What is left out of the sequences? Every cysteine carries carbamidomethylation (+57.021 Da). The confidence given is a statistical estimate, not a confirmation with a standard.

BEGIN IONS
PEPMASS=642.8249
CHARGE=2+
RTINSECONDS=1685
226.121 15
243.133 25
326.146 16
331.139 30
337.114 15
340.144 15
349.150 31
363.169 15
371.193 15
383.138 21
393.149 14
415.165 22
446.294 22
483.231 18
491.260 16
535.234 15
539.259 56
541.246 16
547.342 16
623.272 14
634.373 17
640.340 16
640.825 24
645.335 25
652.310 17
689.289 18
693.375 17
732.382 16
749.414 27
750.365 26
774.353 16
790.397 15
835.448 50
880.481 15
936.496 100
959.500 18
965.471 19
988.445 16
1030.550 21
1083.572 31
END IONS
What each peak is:
y4	446.294
y5	547.342
y6	634.373
y8	835.448
y9	936.496
y10	1083.572
b3	349.150
b3-H2O	331.139
Potential peptides:
1) NSFTSNSTSVLK [near certain, 99%]
Elemental formula: C54H89N15O21 | Monoisotopic mass: 1283.6357 Da | Precursor mass error: -0.4 ppm | Backbone bonds with an ion: 6 of 11 | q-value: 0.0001 | Observed mass: 1283.635 Da | Stretches of unproven order: N1-S2, S5-N6, S9-K12

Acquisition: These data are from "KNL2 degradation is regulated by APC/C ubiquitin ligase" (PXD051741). Derived from Arabidopsis thaliana. Sample details: extract: IgG bead affinity purification, in-gel tryptic digest. Cleavage enzyme: trypsin. What were the spectra measured on? maXis.